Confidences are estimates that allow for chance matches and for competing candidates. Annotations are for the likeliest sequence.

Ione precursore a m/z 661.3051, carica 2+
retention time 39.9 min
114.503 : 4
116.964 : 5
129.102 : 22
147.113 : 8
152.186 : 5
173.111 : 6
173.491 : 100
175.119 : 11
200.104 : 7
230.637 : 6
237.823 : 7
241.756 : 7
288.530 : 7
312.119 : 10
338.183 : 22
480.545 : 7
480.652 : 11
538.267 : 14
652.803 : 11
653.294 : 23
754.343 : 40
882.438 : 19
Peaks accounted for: 175.12 -> y1 +R; 338.18 -> y2 +Y; 538.27 -> y4 +AE; 653.29 -> y5 +D; 754.34 -> y6 +T; 882.44 -> y7 +K; 312.12 -> b3 +(pyro)-QEA; 652.80 -> parent-NH3^2; 200.10 -> internal AQ
Peptide matches: {"(pyro)-QEAQKTDAEYR": "high, 99%"}
Modified residues: cyclisation to pyroglutamate on the N-terminus; Matched intensity: 44%; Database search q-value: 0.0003; Observed mass: 1320.596 Da; Order not fixed by the main ion series: Q1-A3, A8-E9

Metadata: Source species: Homo sapiens. Recorded for this sample: material: immortalized podocytes, streptavidin pulldown; treatment: BioID bait Cdc42; genotype: wild type. Proteolysis was carried out with trypsin. The data come from Orbitrap Fusion.